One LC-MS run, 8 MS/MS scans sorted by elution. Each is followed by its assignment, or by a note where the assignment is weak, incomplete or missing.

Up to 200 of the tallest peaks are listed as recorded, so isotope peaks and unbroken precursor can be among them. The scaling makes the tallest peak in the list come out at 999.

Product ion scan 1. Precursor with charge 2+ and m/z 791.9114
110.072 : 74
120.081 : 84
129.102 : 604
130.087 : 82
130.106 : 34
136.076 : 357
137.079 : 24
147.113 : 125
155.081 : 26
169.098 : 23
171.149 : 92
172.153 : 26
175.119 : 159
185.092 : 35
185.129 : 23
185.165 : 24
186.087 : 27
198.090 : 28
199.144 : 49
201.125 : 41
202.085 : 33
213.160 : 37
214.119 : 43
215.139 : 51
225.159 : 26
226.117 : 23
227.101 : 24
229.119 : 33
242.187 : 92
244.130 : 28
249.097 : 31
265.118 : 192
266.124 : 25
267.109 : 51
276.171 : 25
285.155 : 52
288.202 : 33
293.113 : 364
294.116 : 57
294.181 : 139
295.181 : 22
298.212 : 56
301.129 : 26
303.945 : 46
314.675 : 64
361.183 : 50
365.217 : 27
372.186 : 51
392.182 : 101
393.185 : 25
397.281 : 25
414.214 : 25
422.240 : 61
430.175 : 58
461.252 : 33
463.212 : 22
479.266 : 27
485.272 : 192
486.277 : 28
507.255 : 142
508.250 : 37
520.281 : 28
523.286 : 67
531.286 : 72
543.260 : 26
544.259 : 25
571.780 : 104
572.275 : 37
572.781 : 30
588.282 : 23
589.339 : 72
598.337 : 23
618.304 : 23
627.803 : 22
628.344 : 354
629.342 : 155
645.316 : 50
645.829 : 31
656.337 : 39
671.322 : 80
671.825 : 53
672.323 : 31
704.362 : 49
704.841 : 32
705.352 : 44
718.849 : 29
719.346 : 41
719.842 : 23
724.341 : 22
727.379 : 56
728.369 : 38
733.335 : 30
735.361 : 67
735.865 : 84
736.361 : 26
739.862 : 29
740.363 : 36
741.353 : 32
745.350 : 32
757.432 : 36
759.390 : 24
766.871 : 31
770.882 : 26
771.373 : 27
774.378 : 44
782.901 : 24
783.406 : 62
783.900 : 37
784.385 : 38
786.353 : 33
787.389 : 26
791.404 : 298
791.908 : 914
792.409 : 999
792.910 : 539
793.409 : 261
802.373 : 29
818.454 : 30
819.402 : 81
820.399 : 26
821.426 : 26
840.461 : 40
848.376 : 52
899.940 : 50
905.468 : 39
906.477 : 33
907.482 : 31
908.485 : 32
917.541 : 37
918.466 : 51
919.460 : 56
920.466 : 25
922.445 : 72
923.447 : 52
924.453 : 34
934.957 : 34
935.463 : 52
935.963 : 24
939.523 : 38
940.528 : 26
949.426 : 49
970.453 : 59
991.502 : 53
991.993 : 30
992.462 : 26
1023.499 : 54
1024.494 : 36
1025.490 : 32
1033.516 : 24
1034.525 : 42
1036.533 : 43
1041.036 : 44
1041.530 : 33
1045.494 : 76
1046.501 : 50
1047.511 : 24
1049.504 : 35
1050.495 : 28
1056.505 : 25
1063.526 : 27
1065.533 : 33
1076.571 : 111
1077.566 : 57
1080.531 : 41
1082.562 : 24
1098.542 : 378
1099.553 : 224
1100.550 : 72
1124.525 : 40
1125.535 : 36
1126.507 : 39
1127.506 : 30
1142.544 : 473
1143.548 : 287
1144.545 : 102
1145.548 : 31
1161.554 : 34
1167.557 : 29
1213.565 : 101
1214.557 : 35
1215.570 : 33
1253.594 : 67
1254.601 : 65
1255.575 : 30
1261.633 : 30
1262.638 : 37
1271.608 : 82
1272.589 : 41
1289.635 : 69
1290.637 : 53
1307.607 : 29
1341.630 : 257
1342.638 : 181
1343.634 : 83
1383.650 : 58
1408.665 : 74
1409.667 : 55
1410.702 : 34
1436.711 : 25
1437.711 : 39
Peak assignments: 147.113 -> y1, 294.181 -> y2, 365.217 -> y3, 422.240 -> y4, 523.286 -> y5, 1098.542 -> y10, 1213.565 -> y11, 1341.630 -> y13, 671.322 -> y13 2+, 735.361 -> y14 2+, 242.187 -> b2, 485.272 -> b5, 848.376 -> b8, 1289.635 -> b13, 645.316 -> b13 2+, 1436.711 -> b14, 718.849 -> b14 2+, 129.102 -> y1-H2O, 130.087 -> y1-NH3, 276.171 -> y2-H2O, 1080.531 -> y10-H2O, 225.159 -> b2-NH3, 1271.608 -> b13-H2O, 1261.633 -> a13, 782.901 -> prec-H2O 2+, 783.406 -> prec-NH3 2+, 791.908 -> prec 2+, 372.186 -> int KGAD, 120.081 -> F immonium, 130.106 -> y1-H2O 13C, 295.181 -> y2 13C, 486.277 -> b5 13C, 671.825 -> y13 2+ 13C, 672.323 -> y13 2+ 13C2, 719.346 -> b14 2+ 13C, 719.842 -> b14 2+ 13C2, 735.865 -> y14 2+ 13C, 736.361 -> y14 2+ 13C2, 792.409 -> prec 2+ 13C, 792.910 -> prec 2+ 13C2, 793.409 -> prec 2+ 13C3, 1099.553 -> y10 13C, 1100.550 -> y10 13C2, 1262.638 -> a13 13C, 1290.637 -> b13 13C, 1342.638 -> y13 13C, 1343.634 -> y13 13C2, 1437.711 -> b14 13C
Putative peptide: LKGADPEDVITGAFK with a sodium ion in place of a proton (+21.982 Da) (unlocalised)
How sure: fairly high
Precursor neutral mass: 1581.808 Da

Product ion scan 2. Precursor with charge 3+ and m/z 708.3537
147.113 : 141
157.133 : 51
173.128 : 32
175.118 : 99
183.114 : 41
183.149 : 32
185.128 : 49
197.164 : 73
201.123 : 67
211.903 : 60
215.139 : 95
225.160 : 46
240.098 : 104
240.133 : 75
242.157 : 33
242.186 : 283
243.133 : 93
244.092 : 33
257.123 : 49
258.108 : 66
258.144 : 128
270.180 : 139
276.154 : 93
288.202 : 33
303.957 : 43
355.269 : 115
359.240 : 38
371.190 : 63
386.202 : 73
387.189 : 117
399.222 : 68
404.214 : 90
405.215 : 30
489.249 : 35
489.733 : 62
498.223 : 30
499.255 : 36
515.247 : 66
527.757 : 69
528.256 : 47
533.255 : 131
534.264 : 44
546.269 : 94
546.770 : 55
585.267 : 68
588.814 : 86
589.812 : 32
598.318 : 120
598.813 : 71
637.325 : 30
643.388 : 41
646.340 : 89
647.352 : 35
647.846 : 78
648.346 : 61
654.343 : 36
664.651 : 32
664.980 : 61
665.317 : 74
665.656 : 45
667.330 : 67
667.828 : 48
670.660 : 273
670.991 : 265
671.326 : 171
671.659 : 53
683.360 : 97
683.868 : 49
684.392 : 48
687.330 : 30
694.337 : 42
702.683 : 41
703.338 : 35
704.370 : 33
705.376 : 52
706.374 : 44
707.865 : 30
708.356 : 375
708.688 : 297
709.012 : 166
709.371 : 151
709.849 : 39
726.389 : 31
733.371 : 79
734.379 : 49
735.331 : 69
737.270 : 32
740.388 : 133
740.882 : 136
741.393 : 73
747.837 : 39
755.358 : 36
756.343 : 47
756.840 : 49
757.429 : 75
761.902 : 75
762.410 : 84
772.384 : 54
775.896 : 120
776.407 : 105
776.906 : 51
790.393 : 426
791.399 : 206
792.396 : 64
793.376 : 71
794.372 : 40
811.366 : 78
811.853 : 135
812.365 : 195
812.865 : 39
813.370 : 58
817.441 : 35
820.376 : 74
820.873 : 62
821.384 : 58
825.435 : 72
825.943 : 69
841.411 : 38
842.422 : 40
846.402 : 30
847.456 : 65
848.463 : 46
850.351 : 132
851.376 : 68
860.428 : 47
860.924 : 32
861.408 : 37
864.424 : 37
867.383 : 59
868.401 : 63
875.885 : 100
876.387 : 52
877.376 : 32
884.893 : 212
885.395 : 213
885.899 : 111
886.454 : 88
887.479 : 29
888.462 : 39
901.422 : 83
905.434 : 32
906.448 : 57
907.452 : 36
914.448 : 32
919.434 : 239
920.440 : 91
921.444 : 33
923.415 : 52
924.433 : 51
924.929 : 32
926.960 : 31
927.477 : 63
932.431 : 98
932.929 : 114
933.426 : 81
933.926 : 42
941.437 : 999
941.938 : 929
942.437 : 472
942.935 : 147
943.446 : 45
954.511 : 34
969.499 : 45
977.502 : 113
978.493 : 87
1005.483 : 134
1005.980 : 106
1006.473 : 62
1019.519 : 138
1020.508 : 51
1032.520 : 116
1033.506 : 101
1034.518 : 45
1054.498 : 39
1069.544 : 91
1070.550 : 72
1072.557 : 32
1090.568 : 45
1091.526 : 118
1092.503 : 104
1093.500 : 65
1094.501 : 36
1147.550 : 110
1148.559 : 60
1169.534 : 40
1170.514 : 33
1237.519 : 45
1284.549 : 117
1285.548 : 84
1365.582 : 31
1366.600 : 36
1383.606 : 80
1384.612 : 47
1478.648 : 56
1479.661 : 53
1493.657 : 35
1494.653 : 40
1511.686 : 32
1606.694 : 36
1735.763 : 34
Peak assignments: -
Putative peptide: no confident match
Precursor neutral mass: 2122.039 Da

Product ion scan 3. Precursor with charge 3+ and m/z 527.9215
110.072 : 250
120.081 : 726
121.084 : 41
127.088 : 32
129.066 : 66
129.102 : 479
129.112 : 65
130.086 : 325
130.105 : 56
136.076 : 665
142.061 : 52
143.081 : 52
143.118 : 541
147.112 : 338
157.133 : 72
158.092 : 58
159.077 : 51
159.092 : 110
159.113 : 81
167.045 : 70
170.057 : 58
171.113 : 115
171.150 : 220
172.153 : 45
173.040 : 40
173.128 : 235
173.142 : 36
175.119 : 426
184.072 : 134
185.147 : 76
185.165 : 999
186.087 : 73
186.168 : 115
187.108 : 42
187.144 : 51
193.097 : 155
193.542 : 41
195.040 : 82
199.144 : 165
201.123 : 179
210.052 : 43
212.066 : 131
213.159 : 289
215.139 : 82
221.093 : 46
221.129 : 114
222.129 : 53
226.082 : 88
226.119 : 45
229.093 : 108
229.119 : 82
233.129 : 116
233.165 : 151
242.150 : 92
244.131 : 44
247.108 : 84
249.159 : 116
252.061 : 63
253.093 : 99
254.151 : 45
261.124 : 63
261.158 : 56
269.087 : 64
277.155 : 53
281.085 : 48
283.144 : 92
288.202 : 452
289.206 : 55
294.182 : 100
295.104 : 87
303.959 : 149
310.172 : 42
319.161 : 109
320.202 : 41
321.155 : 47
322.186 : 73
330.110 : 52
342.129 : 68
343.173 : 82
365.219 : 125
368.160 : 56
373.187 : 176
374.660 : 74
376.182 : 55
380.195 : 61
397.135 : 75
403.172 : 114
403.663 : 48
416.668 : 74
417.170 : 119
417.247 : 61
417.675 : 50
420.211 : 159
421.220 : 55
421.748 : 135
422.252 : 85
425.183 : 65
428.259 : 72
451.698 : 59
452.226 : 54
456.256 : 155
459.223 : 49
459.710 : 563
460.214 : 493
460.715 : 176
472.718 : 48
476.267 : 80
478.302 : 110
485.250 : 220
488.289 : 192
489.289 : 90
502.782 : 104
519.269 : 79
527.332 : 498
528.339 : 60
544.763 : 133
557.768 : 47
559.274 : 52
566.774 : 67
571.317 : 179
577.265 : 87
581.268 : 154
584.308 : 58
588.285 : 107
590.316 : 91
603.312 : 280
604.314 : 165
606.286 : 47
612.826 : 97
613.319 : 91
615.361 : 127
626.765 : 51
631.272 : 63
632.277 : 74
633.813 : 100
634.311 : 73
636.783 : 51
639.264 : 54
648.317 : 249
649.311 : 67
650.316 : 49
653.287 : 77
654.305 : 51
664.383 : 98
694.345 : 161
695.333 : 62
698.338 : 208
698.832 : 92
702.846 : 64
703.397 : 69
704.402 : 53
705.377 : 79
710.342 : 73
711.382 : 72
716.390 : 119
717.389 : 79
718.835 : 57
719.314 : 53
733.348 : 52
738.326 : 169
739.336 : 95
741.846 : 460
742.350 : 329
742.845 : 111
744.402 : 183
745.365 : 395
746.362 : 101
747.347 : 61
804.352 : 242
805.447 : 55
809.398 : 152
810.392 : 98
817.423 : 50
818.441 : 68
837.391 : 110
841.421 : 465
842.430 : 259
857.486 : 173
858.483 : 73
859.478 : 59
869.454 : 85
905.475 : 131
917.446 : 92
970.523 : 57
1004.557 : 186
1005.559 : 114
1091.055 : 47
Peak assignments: 175.119 -> y1, 322.186 -> y2, 485.250 -> y3, 648.317 -> y4, 745.365 -> y5, 373.187 -> y5 2+, 577.265 -> y9 2+, 633.813 -> y10 2+, 698.338 -> y11 2+, 741.846 -> y12 2+, 187.108 -> b2, 738.326 -> b7, 837.391 -> b8, 158.092 -> y1-NH3, 733.348 -> y12-NH3 2+, 159.113 -> a2, 809.398 -> a8, 254.151 -> int GVP, 120.081 -> F immonium, 129.112 -> R immonium, 136.076 -> Y immonium, 121.084 -> F immonium 13C, 634.311 -> y10 2+ 13C, 739.336 -> b7 13C, 742.350 -> y12 2+ 13C, 742.845 -> y12 2+ 13C2, 746.362 -> y5 13C
Putative peptide: VSELTEGVPYYFR + a sodium ion in place of a proton (+21.982 Da) (site open)
How sure: fairly high
Species: Mus musculus
Precursor neutral mass: 1580.743 Da

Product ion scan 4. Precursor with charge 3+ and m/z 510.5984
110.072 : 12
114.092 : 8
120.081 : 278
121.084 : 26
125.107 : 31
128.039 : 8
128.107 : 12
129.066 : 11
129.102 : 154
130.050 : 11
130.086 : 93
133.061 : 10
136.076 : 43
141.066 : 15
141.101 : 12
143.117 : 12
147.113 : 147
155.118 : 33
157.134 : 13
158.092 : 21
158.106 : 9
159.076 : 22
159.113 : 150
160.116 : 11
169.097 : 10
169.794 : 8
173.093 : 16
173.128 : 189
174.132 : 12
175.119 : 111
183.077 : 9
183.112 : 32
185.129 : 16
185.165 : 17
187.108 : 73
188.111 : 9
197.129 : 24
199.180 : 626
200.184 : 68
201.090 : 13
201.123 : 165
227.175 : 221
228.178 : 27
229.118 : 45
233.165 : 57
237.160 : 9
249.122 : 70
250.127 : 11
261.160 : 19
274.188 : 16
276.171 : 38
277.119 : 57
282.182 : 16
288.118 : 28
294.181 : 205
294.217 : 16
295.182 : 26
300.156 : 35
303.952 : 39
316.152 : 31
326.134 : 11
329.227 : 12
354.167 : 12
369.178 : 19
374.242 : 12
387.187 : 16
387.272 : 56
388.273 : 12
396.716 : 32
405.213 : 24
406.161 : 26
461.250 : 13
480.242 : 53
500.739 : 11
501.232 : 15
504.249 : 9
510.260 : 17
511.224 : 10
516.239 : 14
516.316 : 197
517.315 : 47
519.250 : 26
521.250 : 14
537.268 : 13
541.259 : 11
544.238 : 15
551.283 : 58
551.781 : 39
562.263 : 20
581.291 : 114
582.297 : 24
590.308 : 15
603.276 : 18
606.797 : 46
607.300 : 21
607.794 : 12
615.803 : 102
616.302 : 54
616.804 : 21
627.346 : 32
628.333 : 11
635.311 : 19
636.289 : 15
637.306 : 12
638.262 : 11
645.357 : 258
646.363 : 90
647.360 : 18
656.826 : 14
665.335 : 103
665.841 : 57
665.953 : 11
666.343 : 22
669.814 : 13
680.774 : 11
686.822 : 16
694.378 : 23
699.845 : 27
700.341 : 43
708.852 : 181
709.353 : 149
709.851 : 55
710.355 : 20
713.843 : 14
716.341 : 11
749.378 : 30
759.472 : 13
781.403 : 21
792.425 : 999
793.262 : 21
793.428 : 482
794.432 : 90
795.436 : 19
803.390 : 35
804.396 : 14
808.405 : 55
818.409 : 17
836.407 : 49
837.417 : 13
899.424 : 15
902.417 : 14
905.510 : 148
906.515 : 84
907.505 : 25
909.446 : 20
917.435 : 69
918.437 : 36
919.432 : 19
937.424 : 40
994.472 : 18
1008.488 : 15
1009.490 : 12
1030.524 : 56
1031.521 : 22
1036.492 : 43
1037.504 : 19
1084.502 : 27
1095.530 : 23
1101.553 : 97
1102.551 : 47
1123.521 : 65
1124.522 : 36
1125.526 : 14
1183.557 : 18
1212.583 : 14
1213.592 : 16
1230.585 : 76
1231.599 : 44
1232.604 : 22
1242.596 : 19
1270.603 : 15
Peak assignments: -
Putative peptide: no peptide assigned
Precursor neutral mass: 1528.773 Da

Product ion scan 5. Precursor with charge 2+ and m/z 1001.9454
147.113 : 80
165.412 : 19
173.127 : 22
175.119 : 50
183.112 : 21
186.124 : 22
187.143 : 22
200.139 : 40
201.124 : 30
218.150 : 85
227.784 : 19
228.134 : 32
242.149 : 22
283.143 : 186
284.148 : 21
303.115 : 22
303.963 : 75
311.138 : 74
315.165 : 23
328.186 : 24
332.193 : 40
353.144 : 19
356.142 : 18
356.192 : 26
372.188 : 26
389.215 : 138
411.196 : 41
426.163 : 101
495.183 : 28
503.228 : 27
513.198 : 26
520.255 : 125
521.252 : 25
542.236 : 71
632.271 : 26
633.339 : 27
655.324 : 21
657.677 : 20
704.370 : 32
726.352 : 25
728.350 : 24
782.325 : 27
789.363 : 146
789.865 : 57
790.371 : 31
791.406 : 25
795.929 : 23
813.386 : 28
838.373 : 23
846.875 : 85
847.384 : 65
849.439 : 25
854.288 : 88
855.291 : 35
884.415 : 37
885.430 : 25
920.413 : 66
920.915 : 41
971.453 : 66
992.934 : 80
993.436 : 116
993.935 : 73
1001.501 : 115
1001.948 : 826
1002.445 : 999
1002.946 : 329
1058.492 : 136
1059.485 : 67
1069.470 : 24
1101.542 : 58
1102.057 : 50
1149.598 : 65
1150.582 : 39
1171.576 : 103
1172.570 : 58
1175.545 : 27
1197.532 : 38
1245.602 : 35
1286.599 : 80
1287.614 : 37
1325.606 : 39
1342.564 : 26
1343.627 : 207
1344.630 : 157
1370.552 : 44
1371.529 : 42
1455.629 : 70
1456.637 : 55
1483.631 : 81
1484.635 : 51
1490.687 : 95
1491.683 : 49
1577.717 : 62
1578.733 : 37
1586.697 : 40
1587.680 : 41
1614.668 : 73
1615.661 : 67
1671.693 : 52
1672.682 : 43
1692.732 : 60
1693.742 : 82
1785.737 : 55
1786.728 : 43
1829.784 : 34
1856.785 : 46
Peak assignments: -
Putative peptide: unassigned
Precursor neutral mass: 2001.876 Da

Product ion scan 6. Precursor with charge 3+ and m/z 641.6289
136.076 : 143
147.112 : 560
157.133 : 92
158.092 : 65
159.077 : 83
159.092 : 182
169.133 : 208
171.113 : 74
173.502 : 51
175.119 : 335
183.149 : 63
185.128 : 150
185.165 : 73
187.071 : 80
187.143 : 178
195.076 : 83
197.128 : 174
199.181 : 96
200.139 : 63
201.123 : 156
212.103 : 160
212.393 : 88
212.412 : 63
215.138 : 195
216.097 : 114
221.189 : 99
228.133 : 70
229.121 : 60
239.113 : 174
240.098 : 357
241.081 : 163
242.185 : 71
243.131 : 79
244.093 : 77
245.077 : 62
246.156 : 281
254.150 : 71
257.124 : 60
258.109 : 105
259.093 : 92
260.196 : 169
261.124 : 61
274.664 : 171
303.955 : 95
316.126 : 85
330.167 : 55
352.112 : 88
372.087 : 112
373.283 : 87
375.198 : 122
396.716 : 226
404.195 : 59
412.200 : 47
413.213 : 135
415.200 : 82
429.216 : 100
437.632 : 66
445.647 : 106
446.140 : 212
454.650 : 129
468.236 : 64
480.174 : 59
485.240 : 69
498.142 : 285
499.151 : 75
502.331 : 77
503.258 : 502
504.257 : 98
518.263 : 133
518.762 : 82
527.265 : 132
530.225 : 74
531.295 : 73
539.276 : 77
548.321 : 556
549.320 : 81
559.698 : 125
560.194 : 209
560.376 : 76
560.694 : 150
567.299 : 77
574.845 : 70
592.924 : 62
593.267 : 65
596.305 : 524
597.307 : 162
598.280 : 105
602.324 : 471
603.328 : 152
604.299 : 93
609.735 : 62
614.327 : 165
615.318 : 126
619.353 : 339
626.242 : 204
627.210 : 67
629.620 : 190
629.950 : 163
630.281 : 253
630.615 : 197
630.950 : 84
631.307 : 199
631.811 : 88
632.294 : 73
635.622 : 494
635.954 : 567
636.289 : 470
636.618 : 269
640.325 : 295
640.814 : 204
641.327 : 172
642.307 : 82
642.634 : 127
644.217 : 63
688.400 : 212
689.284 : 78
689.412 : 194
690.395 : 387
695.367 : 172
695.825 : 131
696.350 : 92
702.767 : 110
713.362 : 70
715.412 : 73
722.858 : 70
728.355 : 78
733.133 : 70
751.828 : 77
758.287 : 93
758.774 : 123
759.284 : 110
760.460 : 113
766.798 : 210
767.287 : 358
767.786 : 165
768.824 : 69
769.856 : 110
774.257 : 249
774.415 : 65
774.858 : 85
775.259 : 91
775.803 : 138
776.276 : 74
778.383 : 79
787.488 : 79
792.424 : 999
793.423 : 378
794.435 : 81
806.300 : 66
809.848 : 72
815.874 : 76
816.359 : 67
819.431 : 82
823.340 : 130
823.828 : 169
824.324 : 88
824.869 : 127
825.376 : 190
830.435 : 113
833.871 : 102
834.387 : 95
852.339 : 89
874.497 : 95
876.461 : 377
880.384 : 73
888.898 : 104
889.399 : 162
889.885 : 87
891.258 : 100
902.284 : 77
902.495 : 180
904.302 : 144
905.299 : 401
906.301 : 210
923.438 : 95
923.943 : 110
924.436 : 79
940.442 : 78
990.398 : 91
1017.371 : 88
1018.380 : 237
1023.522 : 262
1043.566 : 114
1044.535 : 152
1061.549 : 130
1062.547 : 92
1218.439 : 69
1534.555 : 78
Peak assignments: 147.112 -> y1, 260.196 -> y2, 373.283 -> y3, 187.143 -> y3 2+, 688.400 -> y5, 940.442 -> y7, 527.265 -> y8 2+, 833.871 -> y13 2+, 257.124 -> b2, 242.185 -> y2-H2O, 518.263 -> y8-H2O 2+, 631.307 -> y10-H2O 2+, 695.825 -> y11-H2O 2+, 824.869 -> y13-H2O 2+, 888.898 -> y14-H2O 2+, 889.399 -> y14-NH3 2+, 239.113 -> b2-H2O, 240.098 -> b2-NH3, 626.242 -> b5-H2O, 852.339 -> b7-H2O, 1218.439 -> b10-NH3, 635.622 -> prec-H2O 3+, 159.092 -> W immonium, 518.762 -> y8-H2O 2+ 13C, 631.811 -> y10-H2O 2+ 13C, 635.954 -> prec-H2O 3+ 13C, 636.289 -> prec-H2O 3+ 13C2, 636.618 -> prec-H2O 3+ 13C3, 825.376 -> y13-H2O 2+ 13C
Putative peptide: QQEEEPEIDVWELLK and a calcium ion in place of two protons (+37.947 Da), position not fixed by the fragments
How sure: very low
Precursor neutral mass: 1921.865 Da

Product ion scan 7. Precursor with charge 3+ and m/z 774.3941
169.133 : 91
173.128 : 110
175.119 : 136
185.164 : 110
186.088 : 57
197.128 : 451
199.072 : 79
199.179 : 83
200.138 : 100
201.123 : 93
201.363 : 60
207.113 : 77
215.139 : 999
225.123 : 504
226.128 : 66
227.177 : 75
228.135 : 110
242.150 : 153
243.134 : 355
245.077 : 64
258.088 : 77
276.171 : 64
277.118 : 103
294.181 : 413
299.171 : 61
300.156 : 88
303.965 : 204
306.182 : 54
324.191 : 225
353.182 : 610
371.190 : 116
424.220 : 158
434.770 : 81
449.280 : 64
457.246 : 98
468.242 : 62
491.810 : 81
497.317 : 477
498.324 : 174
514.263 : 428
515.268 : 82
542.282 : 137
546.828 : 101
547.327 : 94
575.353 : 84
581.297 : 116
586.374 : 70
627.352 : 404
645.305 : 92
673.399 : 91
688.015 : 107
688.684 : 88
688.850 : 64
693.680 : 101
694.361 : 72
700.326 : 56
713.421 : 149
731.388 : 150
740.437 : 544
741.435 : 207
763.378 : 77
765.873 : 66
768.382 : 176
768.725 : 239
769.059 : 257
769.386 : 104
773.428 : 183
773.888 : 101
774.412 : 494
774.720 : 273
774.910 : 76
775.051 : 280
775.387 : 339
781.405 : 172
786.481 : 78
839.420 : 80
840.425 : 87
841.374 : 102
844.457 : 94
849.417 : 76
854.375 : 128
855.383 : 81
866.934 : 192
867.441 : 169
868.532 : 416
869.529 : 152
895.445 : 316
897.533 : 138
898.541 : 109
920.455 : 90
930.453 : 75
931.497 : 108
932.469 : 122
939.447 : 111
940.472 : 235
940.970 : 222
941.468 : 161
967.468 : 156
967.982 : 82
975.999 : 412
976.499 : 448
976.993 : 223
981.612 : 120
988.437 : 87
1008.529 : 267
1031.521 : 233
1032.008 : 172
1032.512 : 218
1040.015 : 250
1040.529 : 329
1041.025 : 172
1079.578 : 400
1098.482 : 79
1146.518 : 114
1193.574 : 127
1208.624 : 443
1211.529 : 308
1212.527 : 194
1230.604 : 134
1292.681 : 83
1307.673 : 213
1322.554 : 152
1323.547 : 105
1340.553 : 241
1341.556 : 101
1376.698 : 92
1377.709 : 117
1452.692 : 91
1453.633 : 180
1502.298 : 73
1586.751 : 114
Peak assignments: 294.181 -> y2, 457.246 -> y3, 514.263 -> y4, 627.352 -> y5, 740.437 -> y6, 868.532 -> y7, 434.770 -> y7 2+, 981.612 -> y8, 1376.698 -> y11, 688.850 -> y11 2+, 866.934 -> y14 2+, 940.472 -> y15 2+, 975.999 -> y16 2+, 1040.015 -> y17 2+, 693.680 -> y17 3+, 243.134 -> b2, 371.190 -> b3, 1211.529 -> b10, 1340.553 -> b11, 1453.633 -> b12, 276.171 -> y2-H2O, 546.828 -> y9-H2O 2+, 967.468 -> y16-NH3 2+, 1031.521 -> y17-NH3 2+, 225.123 -> b2-H2O, 353.182 -> b3-H2O, 424.220 -> b4-H2O, 700.326 -> b6-H2O, 1322.554 -> b11-H2O, 895.445 -> b15-H2O 2+, 215.139 -> a2, 768.382 -> prec-H2O 3+, 199.179 -> int LI-CO, 200.138 -> int NI-CO, 227.177 -> int LI, 228.135 -> int NI, 242.150 -> int LQ, 245.077 -> int DE, 277.118 -> int FE, 226.128 -> b2-H2O 13C, 515.268 -> y4 13C, 547.327 -> y9-H2O 2+ 13C, 741.435 -> y6 13C, 867.441 -> y14 2+ 13C, 869.529 -> y7 13C, 940.970 -> y15 2+ 13C, 941.468 -> y15 2+ 13C2, 976.499 -> y16 2+ 13C, 976.993 -> y16 2+ 13C2, 1212.527 -> b10 13C, 1323.547 -> b11-H2O 13C, 1341.556 -> b11 13C, 1377.709 -> y11 13C
Putative peptide: ELQAFENIEDEIKLIGYFK and a sodium ion in place of a proton (+21.982 Da), position not fixed by the fragments
How sure: fairly high
Species: Mus musculus
Precursor neutral mass: 2320.160 Da

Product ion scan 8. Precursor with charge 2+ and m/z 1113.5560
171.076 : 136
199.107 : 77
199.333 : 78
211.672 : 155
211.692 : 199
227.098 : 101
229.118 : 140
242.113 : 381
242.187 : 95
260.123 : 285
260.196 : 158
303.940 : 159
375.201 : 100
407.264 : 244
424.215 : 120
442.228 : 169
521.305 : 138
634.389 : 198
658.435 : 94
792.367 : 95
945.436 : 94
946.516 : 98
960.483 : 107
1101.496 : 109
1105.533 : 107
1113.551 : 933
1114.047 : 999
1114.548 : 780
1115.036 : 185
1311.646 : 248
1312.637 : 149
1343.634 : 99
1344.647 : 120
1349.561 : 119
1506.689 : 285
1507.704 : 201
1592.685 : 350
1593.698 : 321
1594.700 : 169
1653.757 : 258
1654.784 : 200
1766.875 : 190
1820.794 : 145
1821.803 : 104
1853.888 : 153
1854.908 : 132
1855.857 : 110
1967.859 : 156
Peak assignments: 260.196 -> y2, 407.264 -> y3, 521.305 -> y4, 634.389 -> y5, 1343.634 -> y11, 1506.689 -> y12, 1653.757 -> y13, 1766.875 -> y14, 1853.888 -> y15, 260.123 -> b3, 1592.685 -> b14, 242.187 -> y2-H2O, 171.076 -> b2-H2O, 242.113 -> b3-H2O, 442.228 -> b5-H2O, 1113.551 -> prec 2+, 229.118 -> int DL, 375.201 -> int LNF, 1114.047 -> prec 2+ 13C, 1114.548 -> prec 2+ 13C2, 1344.647 -> y11 13C, 1507.704 -> y12 13C, 1593.698 -> b14 13C, 1594.700 -> b14 13C2
Putative peptide: STAISLFYELSENDLNFIK plus a sodium ion in place of a proton (+21.982 Da), site not determined
How sure: fairly high
Species: Mus musculus
Precursor neutral mass: 2225.097 Da

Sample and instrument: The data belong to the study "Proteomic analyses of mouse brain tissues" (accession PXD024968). Taxon: Mus musculus. Digestion protease: trypsin. Fragmentation by HCD; spectra measured on Q Exactive HF.